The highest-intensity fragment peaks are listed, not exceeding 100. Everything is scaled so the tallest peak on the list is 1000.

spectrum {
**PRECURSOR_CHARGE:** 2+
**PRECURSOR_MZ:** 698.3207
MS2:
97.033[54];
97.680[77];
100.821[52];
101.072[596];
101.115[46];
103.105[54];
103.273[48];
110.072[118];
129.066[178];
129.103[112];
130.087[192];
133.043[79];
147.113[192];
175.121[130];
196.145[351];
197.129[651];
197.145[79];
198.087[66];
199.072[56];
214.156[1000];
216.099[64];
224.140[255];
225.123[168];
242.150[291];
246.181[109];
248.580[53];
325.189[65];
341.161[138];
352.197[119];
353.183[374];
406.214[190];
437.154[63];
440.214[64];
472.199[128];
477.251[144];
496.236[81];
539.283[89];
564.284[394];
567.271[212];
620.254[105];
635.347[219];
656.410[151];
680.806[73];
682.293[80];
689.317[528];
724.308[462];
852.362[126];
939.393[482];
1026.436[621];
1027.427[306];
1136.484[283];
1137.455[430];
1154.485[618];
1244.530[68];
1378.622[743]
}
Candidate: QIQSSQC[Carbamidomethyl]SAC[Carbamidomethyl]VK
Conf.: 0.99
Modified residues: carbamidomethylation on C7 and carbamidomethylation on C10
Monoisotopic mass: 1394.6282 Da
Mass error: -1.0 ppm
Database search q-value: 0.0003
Annotated peaks:
101.07 a1
129.10 y1-H2O
130.09 y1-NH3
133.04 immonium C(cam)
147.11 y1
198.09 int. QS-H2O
214.16 a2
216.10 int. QS
224.14 b2-H2O
225.12 b2-NH3
242.15 b2
246.18 y2
352.20 b3-H2O
353.18 b3-NH3
406.21 y3
440.21 b4-NH3
477.25 y4
564.28 y5
689.32 prec-H2O++
724.31 y6
852.36 y7
939.39 y8
1026.44 y9
1136.48 y10-H2O
1137.46 y10-NH3
1154.49 y10

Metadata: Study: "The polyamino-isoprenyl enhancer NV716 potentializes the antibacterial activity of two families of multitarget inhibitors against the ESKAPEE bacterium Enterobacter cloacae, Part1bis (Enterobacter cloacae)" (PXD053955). The specimen is from Enterobacter cloacae. Recorded for this sample: strain: ATCC 23355; material: cell lysate; extract: streptavidin enrichment of click-labelled proteins. The proteins had been digested by trypsin. Mass spectrometer used: Q Exactive Plus. Note that fragments of known charge are reported as if singly charged.